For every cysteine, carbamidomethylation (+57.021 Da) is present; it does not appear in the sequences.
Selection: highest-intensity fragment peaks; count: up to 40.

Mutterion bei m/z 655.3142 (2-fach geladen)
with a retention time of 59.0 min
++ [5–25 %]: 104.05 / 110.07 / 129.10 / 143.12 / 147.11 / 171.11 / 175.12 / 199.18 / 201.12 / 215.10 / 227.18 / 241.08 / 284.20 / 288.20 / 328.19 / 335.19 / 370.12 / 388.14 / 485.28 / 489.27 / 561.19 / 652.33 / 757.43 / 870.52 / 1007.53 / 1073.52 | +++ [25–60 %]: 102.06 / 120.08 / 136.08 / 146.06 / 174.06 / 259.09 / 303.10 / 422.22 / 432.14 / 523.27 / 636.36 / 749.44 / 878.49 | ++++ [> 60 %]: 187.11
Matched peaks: 147.11: y1; 335.19: y3; 422.22: y4; 523.27: y5; 636.36: y6; 749.44: y7; 878.49: y8; 1007.53: y9; 174.06: b1; 303.10: b2; 432.14: b3; 561.19: b4; 129.10: y1-H2O; 146.06: a1; 199.18: internal LL-CO; 227.18: internal LL; 241.08: internal EE-H2O; 259.09: internal EE; 370.12: internal EEE-H2O; 388.14: internal EEE; 102.06: E immonium; 104.05: M immonium
Top hit: (ac)-MEEELLTSSTK
P(correct): 99%
Other contenders: none
Chemical formula: C54H92N12O23S; Theoretical neutral mass: 1308.6119 Da; Explained intensity: 58%; Bonds covered: 9 of 10; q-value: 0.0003; Source protein: Protein RER1 (PSYICH_LOCUS1806, A0A9P0CK31); Measured neutral mass: 1308.614 Da

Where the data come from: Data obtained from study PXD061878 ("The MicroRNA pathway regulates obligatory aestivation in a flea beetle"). Sampled organism(s): Psylliodes chrysocephalus. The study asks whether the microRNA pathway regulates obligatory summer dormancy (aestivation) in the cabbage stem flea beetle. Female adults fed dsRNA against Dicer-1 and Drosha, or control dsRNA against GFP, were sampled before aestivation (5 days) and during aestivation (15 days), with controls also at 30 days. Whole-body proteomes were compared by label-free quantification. Conditions of this sample: material: whole body, adult females (pool of 4). Cleaved with trypsin. Instrument = Q Exactive; fragmentation = HCD.